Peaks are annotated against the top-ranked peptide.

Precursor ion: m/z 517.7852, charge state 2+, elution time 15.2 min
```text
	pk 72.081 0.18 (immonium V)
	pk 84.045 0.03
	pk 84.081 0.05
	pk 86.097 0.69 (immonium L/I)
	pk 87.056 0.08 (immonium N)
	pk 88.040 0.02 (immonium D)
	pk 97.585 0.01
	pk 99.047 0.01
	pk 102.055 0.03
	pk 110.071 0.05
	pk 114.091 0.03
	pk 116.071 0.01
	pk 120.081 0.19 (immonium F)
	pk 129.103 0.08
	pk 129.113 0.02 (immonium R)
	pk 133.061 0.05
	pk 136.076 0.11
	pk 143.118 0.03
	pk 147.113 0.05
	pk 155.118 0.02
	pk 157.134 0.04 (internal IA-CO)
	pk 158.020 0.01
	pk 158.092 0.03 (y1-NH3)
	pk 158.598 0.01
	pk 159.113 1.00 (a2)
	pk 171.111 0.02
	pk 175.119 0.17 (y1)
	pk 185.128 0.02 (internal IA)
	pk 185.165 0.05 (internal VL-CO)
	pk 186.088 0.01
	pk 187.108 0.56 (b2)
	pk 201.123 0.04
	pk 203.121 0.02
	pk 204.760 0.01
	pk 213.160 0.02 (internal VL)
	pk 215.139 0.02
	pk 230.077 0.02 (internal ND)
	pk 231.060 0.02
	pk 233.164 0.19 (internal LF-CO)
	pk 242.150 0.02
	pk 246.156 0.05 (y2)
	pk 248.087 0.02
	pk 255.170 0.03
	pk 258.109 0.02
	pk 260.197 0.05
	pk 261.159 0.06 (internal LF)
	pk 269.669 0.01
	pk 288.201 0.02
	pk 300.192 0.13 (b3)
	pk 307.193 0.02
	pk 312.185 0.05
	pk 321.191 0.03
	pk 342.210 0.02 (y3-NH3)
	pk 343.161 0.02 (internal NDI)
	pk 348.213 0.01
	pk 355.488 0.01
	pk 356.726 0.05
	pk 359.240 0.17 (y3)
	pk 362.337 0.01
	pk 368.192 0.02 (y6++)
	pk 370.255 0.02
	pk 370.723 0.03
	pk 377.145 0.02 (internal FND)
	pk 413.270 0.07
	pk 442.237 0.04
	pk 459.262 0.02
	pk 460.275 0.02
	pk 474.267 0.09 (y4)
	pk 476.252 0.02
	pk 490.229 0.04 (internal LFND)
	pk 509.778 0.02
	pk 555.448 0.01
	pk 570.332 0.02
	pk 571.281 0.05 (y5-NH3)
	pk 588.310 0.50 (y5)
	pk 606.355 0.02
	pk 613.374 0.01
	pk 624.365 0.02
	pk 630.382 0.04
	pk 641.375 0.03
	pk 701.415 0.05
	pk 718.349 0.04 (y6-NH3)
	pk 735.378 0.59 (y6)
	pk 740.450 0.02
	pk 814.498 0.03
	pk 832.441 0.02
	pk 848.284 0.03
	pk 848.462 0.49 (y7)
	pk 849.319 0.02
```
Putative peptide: SVLFNDIAR
Est. probability: 0.99
Close rivals: none in contention
Calculated mass: 1033.5556 Da | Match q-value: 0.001 | Measured neutral mass: 1033.556 Da | Stretches of unproven order: S1-V2
Probably co-isolated: RGIDKAVIAAVAELK/3 at m/z 518.65, with 147.113 y1, 260.197 y2, 442.237 b4, 460.275 y4, 570.332 b5, 630.382 y6, 641.375 b6, 701.415 y7, 814.498 y8

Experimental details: Sample details: organism: unclassified Chromatiaceae bacterium; strain: isolate SS13; material: cells. Proteins were proteolysed with trypsin. Instrument: Q Exactive HF.